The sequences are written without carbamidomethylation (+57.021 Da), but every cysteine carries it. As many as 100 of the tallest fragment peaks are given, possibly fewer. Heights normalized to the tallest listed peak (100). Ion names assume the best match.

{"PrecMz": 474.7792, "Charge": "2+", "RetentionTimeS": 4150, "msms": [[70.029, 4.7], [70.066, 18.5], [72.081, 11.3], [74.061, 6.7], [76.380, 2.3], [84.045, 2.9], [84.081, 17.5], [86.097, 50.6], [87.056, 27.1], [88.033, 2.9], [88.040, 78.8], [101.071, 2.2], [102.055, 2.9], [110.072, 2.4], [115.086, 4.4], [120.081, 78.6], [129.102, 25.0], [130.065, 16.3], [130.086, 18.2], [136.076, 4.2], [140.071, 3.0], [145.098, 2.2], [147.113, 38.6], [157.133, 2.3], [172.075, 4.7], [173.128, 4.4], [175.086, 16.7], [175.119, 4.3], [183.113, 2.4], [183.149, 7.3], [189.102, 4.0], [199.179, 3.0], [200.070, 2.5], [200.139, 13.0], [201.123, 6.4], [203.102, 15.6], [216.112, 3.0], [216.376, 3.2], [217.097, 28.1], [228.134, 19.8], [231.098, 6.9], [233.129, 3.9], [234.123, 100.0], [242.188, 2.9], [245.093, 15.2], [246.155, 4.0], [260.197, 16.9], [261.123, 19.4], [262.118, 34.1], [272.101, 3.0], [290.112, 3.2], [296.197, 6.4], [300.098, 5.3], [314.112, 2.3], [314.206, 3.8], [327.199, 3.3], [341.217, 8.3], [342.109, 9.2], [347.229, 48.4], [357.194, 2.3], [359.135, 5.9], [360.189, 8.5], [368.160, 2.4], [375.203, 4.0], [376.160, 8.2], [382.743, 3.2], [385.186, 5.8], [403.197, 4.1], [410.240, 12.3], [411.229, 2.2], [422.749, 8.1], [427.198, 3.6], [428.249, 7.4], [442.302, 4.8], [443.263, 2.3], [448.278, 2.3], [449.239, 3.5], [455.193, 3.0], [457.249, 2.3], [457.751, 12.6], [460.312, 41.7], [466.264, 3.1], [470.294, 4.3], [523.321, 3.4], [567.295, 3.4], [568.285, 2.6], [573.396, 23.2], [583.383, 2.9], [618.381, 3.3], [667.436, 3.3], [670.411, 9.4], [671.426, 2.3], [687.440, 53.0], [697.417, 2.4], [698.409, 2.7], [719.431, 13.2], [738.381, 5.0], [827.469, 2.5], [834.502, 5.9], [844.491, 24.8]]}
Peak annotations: 84.081 imm(K-NH3); 86.097 imm(L/I); 87.056 a1; 120.081 imm(F); 129.102 y1-H2O; 130.086 y1-NH3; 147.113 y1; 173.128 int(LS-CO); 183.113 int(LS-H2O); 200.139 int(NI-CO); 201.123 int(LS); 228.134 int(NI); 234.123 a2; 242.188 y2-H2O; 245.093 b2-NH3; 260.197 y2; 262.118 b2; 296.197 int(ILS-H2O); 314.206 int(ILS); 341.217 int(NIL); 347.229 y3; 359.135 b3-NH3; 375.203 int(FNI); 376.160 b3; 428.249 int(NILS); 442.302 y4-H2O; 460.312 y4; 466.264 precursor-NH3++; 573.396 y5; 670.411 y6-NH3; 687.440 y6; 834.502 y7
Peptide call: NFNILSLK, probability 99%
Theoretical neutral mass: 947.5440 Da
Error: -0.2 ppm
Bond coverage: 7 of 7
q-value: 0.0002
Measured neutral mass: 947.544 Da
Stretches of unproven order: none

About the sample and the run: The sample originates from Segatella baroniae B14. Conditions of this sample: strain: B14; material: cells; medium: M2-B. Cleavage enzyme: trypsin. Acquisition: HCD on Q Exactive HF.